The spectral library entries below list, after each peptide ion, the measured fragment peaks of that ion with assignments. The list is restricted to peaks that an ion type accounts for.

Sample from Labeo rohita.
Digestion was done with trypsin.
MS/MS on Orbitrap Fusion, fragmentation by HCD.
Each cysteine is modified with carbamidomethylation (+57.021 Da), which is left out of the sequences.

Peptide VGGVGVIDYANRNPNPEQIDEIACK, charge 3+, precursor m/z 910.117
  129.101[363] <a2>
  147.112[84] <y1>
  157.096[180] <b2>
  186.122[121] <a3>
  212.101[127] <internal-NP>
  214.117[699] <b3>
  271.138[298] <internal-GGVG>
  285.190[834] <a4>
  307.141[388] <y2>
  313.185[249] <b4>
  342.211[492] <a5>
  355.159[137] <internal-PEQ>
  370.206[655] <b5>
  378.178[405] <y3>
  441.279[408] <a6>
  451.262[74] <b6-H2O>
  469.274[327] <b6>
  491.262[200] <y4>
  554.363[79] <a7>
  582.357[82] <b7>
  583.267[75] <internal-PEQID>
  601.786[273] <y10++>
  620.302[247] <y5>
  707.336[101] <y12++>
  712.313[110] <internal-PEQIDE>
  735.328[302] <y6>
  848.411[260] <y7>
  899.424[131] <y15++>
  904.442[107] <prec-NH3+++>
  934.942[236] <y16++>
  976.472[232] <y8>
  1016.474[465] <y17++>
  1065.477[85] <y18-NH3++>
  1073.986[700] <y18++>
  1105.509[94] <y9>
  1130.529[1000] <y19++>
  1180.062[199] <y20++>
  1202.564[768] <y10>
  1208.571[887] <y21++>
  1315.126[137] <y24++>
  1413.655[144] <y12>
  1526.754[148] <b15>
How sure: firm, 99%